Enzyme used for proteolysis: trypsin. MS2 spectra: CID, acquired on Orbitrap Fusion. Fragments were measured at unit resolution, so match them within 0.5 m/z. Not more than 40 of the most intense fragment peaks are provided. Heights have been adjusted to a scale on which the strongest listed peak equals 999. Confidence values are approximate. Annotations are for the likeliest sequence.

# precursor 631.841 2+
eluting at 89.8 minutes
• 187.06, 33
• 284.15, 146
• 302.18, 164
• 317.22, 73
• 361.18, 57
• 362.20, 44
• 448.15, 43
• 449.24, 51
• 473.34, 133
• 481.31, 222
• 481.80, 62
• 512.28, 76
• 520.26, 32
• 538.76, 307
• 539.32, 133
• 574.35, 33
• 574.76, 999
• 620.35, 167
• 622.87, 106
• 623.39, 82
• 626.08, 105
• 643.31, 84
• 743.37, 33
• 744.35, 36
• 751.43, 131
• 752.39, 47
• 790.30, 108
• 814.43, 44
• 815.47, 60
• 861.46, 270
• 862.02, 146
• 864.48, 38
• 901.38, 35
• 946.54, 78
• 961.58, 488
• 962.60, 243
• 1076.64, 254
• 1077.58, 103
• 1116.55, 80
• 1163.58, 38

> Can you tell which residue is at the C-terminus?
It is lysine (K).

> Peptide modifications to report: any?
No, none to report.

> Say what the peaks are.
y3 317.22, y5 473.34, y6 620.35, y7 751.43, y8 864.48, y9 961.58, y9++ 481.31, y10 1076.64, y10++ 538.76, y11 1163.58, b2 187.06, b3 302.18, b5 512.28, b6 643.31, b7 790.30, b9 946.54, b11 1116.55, b3-H2O 284.15, precursor-H2O++ 622.87, y7 isotope 752.39, y9 isotope 962.60, y10 isotope 1077.58

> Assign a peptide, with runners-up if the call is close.
VSDPIMFGVAVK (near certain)

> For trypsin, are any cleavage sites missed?
No missed cleavages.

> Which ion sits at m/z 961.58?
m/z 961.58 is due to y9, that is, the last 9 residues (PIMFGVAVK), charge 1+.

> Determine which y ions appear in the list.
y3, y5, y6, y7, y8, y9, y10 and y11.